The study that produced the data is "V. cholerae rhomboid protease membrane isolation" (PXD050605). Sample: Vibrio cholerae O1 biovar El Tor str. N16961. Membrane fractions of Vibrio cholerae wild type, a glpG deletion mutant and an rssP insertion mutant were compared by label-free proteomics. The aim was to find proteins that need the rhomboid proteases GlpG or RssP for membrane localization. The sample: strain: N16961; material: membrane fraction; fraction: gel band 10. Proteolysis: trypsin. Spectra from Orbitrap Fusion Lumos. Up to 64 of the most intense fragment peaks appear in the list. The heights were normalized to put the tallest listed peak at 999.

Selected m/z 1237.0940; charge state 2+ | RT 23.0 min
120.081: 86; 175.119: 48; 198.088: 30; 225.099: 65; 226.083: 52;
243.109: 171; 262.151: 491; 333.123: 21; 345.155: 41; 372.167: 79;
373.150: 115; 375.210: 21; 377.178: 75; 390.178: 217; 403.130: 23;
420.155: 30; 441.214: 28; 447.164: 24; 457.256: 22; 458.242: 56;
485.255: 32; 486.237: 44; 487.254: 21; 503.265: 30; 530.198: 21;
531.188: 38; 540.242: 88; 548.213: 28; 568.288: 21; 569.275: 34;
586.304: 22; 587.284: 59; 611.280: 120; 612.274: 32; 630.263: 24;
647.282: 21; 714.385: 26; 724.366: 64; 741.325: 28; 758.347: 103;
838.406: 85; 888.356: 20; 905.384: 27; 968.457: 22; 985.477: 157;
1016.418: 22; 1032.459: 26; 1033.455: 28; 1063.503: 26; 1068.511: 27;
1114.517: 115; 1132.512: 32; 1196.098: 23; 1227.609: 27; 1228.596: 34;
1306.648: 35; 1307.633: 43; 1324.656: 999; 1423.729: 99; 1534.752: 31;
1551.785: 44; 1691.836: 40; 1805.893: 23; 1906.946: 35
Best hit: QNFITNGM(+15.99)QVPLEFNLAYDSR (prob. 99%)
Modified residues: oxidation on M8
Calculated mass: 2472.1744 Da
Error: -0.4 ppm
Explained intensity: 86%
Bonds covered: 16 of 20
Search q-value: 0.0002
From protein: Lipoprotein-related protein (VC_1064, Q9KT41)
Residues: 73-93
Residues whose order the peaks leave open: Q1-N2, T5-M8
Assigned peaks: 1324.656 y11, 262.151 y2, 390.178 b3, 243.109 b2, 985.477 y8, 611.280 y5, 373.150 b3-NH3, 1114.517 y9, 758.347 b7-NH3, 1423.729 y12, 540.242 y4, 120.081 imm(F), 838.406 y7, 372.167 b3-H2O, 377.178 y3, 225.099 b2-H2O, 724.366 y6, 587.284 b5-NH3, 226.083 b2-NH3, 175.119 y1, 1551.785 y13, 486.237 b4-NH3, 1307.633 y11-NH3, 1691.836 y15-CH4SO, 1306.648 y11-H2O, 1132.512 b10-NH3, 485.255 b4-H2O, 1534.752 y13-NH3, 420.155 TNGM(+15.99) internal, 503.265 b4, 1033.455 b9-H2O+i, 905.384 b8-NH3, 1227.609 y10, 1032.459 b9-H2O, 714.385 PLEFNL internal, 447.164 NGM(+15.99)Q internal, 1805.893 y16-CH4SO, 968.457 y8-NH3, 586.304 b5-H2O, 333.123 GM(+15.99)Q internal, 487.254 PLEF internal